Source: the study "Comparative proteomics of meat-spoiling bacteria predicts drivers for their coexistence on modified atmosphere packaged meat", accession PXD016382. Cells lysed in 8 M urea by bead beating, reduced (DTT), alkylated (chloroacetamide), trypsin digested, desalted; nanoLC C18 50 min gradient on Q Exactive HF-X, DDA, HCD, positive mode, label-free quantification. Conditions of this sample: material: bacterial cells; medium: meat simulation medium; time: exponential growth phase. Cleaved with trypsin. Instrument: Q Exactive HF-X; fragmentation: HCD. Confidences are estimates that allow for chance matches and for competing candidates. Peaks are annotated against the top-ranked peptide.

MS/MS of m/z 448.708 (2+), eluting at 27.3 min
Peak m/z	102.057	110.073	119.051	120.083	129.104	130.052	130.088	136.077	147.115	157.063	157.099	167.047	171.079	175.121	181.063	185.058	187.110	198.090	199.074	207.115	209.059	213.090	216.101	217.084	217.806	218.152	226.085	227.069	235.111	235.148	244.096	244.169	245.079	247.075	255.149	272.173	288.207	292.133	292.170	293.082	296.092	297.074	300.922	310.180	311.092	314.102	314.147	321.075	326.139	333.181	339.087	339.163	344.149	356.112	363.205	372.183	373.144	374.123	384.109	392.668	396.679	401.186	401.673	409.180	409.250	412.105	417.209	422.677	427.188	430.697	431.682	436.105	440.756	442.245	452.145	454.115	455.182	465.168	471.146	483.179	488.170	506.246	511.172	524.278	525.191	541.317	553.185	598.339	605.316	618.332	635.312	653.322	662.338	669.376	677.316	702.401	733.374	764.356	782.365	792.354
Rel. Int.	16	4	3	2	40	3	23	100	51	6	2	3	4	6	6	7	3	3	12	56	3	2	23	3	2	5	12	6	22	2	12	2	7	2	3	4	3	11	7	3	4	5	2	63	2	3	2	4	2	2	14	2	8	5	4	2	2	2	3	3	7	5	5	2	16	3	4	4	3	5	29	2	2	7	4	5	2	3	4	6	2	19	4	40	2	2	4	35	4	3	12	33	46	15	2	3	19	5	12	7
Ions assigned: 136.077 imm. Y, 310.180 y2+, 147.115 y1+, 524.278 y4+, 129.104 y1-H2O+, 653.322 y5+, 216.101 a2+, 130.088 y1-NH3+, 102.057 imm. E, 409.250 y3+, 635.312 y5-H2O+, 782.365 y6+, 226.085 b2-H2O+, 244.096 b2+, 344.149 EDV internal, 292.170 y2-H2O+, 245.079 ED internal, 227.069 b2-NH3+, 764.356 y6-H2O+, 356.112 b3-NH3+, 471.146 b4-NH3+, 217.084 ED-CO internal, 374.123 EED internal, 373.144 b3+, 326.139 EDV-H2O internal, 488.170 b4+
Ranking:
* NEEDVYK - secure
Modifications: none | Theoretical neutral mass: 895.3923 Da | Bonds covered: 6 of 6 | Precursor neutral mass: 895.401 Da | Specificity: one end was not made by the enzyme